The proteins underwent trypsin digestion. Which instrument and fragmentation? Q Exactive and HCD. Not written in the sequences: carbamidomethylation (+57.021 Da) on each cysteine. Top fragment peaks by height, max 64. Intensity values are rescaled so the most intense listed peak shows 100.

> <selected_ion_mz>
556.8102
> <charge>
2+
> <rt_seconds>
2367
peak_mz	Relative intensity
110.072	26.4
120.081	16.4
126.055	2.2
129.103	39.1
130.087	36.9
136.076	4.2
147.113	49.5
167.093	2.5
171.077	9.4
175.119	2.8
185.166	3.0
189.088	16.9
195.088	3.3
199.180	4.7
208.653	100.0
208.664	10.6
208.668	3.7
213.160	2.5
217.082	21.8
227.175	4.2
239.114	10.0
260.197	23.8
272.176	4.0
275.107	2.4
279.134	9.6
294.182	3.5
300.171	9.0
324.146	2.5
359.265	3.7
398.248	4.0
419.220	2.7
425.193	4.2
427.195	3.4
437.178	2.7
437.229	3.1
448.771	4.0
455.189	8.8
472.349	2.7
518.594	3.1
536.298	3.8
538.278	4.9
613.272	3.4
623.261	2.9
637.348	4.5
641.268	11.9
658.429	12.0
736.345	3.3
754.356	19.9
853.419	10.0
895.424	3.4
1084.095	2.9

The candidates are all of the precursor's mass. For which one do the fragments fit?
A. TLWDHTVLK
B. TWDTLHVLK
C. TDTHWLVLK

Answer: C
The matched b and y ions number 5 for A, 5 for B and 12 for C.

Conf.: 0.99
Marked peaks: 110.072 [imm(H)] | 129.103 [y1-H2O] | 130.087 [y1-NH3] | 147.113 [y1] | 185.166 [int. LV-CO] | 189.088 [a2] | 213.160 [int. LV] | 217.082 [b2] | 239.114 [int. TH] | 260.197 [y2] | 272.176 [int. WL-CO] | 300.171 [int. WL] | 324.146 [int. HW] | 359.265 [y3] | 398.248 [y6 2+] | 425.193 [int. THW] | 427.195 [a4] | 437.178 [b4-H2O] | 437.229 [int. HWL] | 448.771 [y7 2+] | 455.189 [b4] | 472.349 [y4] | 536.298 [int. HWLV] | 538.278 [int. THWL] | 613.272 [a5] | 623.261 [b5-H2O] | 641.268 [b5] | 658.429 [y5] | 736.345 [b6-H2O] | 754.356 [b6] | 853.419 [b7]